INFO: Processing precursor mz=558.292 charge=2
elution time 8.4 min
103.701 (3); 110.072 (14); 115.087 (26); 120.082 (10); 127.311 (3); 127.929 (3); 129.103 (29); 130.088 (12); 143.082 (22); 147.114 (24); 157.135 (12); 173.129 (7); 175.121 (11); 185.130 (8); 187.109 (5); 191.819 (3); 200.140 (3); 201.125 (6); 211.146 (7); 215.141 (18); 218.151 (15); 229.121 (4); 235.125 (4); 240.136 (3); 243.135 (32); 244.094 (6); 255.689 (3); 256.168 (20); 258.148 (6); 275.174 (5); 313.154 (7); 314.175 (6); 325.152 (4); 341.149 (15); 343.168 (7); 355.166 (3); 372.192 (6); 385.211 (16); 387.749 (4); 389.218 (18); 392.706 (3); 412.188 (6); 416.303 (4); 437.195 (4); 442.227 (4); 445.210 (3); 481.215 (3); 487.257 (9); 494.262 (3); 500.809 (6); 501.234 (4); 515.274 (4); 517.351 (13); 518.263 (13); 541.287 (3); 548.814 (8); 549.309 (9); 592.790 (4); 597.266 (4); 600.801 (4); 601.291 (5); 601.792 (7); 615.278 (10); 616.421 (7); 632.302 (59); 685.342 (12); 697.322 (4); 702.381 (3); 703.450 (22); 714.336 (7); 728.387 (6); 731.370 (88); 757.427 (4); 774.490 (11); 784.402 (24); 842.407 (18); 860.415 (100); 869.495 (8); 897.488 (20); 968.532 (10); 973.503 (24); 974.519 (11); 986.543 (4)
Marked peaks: 115.087 [a2] | 129.103 [y1-H2O] | 130.088 [y1-NH3] | 143.082 [b2] | 147.114 [y1] | 157.135 [internal-AI-CO] | 185.130 [internal-AI] | 201.125 [internal-EV-CO] | 215.141 [internal-IE-CO] | 229.121 [internal-EV] | 243.135 [internal-IE] | 244.094 [internal-NE] | 256.168 [b3] | 258.148 [y2-NH3] | 275.174 [y2] | 314.175 [internal-AIE] | 372.192 [y3-NH3] | 385.211 [b4] | 389.218 [y3] | 487.257 [y8(2+)] | 501.234 [y4-NH3] | 518.263 [y4] | 615.278 [y5-NH3] | 632.302 [y5] | 714.336 [y6-NH3] | 731.370 [y6] | 842.407 [y7-H2O] | 860.415 [y7] | 973.503 [y8]
Peptide call: AAIEVNENQK
Match confidence: 99%
Modifications: none
Molecular formula: C46H78N14O18
Calculated mass: 1114.5619 Da
Matched intensity: 62%
Bond coverage: 8 of 9
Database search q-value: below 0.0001
Observed mass: 1114.569 Da
Residues whose order the peaks leave open: none

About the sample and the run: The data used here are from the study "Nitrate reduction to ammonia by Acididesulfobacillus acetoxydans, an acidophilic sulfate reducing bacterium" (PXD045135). This one is from Acididesulfobacillus acetoxydans. Experimental condition: strain: DSM 29876; material: cells; medium: anoxic basal medium with glycerol and yeast extract; time: mid-exponential phase; treatment: nitrate as electron acceptor (20 mM nitrate). Peptides were produced with trypsin as the protease. Spectra were acquired by HCD fragmentation; the instrument was Orbitrap Exploris 480.